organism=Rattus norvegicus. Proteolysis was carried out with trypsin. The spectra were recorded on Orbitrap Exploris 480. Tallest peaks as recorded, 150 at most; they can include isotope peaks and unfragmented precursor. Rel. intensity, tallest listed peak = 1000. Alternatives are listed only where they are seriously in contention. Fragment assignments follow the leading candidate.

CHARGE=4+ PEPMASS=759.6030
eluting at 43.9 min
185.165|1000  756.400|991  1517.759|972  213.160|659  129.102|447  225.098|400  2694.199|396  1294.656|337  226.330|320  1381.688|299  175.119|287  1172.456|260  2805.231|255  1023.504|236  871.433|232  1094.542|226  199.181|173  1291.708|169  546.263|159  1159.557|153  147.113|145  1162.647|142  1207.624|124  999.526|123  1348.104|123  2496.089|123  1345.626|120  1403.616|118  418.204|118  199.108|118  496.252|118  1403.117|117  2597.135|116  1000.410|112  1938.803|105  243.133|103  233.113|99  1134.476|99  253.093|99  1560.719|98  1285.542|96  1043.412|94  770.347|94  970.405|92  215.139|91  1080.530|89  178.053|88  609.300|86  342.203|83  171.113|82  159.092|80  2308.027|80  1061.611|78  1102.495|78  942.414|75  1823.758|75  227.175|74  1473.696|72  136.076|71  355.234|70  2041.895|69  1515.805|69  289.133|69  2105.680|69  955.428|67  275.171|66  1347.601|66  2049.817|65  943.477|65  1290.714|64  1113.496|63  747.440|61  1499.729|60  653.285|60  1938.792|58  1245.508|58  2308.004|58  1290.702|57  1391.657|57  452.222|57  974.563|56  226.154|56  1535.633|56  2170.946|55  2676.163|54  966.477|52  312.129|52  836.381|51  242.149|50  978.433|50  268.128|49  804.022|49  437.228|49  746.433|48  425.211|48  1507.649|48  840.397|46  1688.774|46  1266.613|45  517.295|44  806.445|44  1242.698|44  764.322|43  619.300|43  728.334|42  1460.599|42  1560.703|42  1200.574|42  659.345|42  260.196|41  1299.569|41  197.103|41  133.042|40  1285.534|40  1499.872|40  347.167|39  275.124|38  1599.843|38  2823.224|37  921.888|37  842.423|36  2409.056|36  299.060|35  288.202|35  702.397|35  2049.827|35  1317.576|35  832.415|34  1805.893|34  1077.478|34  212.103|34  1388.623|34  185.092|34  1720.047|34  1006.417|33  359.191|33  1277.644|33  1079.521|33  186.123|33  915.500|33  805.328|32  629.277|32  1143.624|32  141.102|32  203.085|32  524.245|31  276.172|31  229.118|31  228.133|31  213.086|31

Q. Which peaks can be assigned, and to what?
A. imm C(cam) 133.042; imm W 159.092; y1 175.119; a2 185.165; b2 213.160; b3 342.203; y3 347.167; y4 418.204; PTSTH internal 524.245; y5 546.263; PTSTHE internal 653.285; y6 659.345; y13-H2O²⁺ 728.334; y7 756.400; y15-NH3²⁺ 836.381; y8 871.433; y9 999.526; y19-NH3²⁺ 1077.478; y10 1159.557; y11 1345.626; b12 1347.601; y25-H2O²⁺ 1403.117; y25-H2O²⁺ isotope 1403.616; y13 1473.696; y14 1560.719; y15 1688.774; y18 2041.895; y19 2170.946; y20 2308.027; y21 2409.056; y22 2496.089; y23 2597.135; y24-H2O 2676.163; y24 2694.199; y25-H2O 2805.231; y25 2823.224

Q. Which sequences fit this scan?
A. VLEPTSTHESEHQSGAWC(cam)KDPLQAGDR
Match probability: 0.99
Next best: -
Looks chimeric with: MAGSAFDFENM(ox)KR/2 at m/z 760.34, with b2 203.085; y6 840.397; y7 955.428; y8 1102.495; y12 1388.623